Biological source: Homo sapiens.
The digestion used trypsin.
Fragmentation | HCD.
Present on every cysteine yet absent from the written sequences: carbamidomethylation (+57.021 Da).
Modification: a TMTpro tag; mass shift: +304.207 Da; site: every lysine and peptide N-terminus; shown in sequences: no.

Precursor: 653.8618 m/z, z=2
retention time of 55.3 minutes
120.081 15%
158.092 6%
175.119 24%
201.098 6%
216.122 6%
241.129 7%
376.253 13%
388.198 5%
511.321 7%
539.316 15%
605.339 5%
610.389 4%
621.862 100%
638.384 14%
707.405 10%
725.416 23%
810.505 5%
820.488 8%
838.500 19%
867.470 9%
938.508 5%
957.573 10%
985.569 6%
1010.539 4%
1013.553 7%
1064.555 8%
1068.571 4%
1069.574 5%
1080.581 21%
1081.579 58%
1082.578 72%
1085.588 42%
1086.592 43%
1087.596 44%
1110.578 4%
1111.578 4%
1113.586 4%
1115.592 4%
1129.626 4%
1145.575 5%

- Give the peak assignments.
  621.86 p-CH4SO²⁺; 175.12 y1; 725.42 b4; 838.50 b5; 120.08 immonium F; 539.32 b2; 638.38 b3; 376.25 b1; 957.57 a6; 707.41 b4-H2O; 867.47 y7-CH4SO; 820.49 b5-H2O; 511.32 a2; 985.57 b6; 158.09 y1-NH3; 810.51 a5; 605.34 y5-CH4SO; 610.39 a3

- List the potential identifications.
  AYVSLFM[+15.9949]R
Reliability: 99%

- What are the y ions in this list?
  y1.